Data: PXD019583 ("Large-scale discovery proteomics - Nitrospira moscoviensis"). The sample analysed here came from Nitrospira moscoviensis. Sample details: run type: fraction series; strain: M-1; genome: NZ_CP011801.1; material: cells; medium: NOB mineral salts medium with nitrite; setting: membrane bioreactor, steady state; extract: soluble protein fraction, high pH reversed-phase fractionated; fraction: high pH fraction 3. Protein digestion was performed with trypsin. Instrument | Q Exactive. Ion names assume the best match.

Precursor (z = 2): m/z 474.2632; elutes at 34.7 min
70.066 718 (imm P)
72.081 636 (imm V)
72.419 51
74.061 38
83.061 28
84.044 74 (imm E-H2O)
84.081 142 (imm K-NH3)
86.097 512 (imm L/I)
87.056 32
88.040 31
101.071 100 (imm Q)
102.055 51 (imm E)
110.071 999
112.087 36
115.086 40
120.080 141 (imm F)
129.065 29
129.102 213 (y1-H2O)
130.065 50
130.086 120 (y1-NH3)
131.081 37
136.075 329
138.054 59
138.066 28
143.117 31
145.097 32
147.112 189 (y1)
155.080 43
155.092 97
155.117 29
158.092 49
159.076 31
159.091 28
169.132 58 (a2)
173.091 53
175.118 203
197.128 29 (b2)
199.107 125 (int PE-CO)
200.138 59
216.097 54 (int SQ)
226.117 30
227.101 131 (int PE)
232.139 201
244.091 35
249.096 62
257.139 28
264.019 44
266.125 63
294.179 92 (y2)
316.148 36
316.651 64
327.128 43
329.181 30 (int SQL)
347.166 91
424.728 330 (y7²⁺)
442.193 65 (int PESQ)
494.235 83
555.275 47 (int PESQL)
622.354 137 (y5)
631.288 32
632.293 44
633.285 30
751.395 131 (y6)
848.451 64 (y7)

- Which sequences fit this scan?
  1) VPESQLFK [99%]

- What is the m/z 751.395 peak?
  m/z 751.395, ion y6, the last 6 residues (ESQLFK), charge 1+.

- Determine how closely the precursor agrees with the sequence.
  That is an error of -0.6 ppm, since the calculated m/z is 474.2635.

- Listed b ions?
  b2.

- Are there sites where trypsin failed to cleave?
  It has none.